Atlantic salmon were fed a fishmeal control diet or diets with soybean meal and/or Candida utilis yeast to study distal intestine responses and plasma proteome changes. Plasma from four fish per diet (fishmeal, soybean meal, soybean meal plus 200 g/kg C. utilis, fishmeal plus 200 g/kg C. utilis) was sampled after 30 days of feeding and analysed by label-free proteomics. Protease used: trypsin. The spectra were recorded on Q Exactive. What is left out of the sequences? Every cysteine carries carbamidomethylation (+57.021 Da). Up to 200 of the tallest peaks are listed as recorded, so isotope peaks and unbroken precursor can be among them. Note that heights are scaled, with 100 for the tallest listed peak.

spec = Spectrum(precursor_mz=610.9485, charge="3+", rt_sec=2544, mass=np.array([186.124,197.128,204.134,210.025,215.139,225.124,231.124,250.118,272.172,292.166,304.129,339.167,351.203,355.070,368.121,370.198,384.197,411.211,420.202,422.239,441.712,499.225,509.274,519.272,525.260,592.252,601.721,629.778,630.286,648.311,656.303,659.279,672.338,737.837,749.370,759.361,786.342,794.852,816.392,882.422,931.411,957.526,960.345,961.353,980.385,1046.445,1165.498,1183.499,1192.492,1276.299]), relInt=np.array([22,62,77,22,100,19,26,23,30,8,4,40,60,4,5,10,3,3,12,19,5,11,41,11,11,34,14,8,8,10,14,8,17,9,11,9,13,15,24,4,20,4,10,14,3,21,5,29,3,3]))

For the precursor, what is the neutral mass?
1829.824 Da; that is (m/z − 1.00728) times 3.

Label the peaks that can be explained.
204.134 y2 +GK, 351.203 y3 +F, 422.239 y4 +A, 509.274 y5 +S, 672.338 y6 +Y, 759.361 y7 +S, 816.392 y8 +G, 931.411 y9 +D, 1046.445 y10 +D, 1183.499 y11 +H, 592.252 y11++, 656.303 y12++ +K, 737.837 y13++ +Y, 794.852 y14++ +N, 186.124 y2-H2O, 1165.498 y11-H2O, 786.342 y14-NH3++, 225.124 b2-H2O, 339.167 b3-H2O, 384.197 b6-H2O++, 882.422 b7-H2O, 441.712 b7-H2O++, 499.225 b8-H2O++, 215.139 a2, 292.166 internal-YK, 368.121 internal-HDD

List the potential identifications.
ELNYKHDDGSYSAFGK
Posterior probability: 0.99

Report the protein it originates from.
Alpha-2-macroglobulin isoform X1 (LOC106612540, A0ABM3FAX4), residues 1054 to 1069; number of other genes with the same peptide: 1.

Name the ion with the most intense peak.
The ion a2 accounts for m/z 215.139: the first 2 residues (EL), charge 1+, minus CO.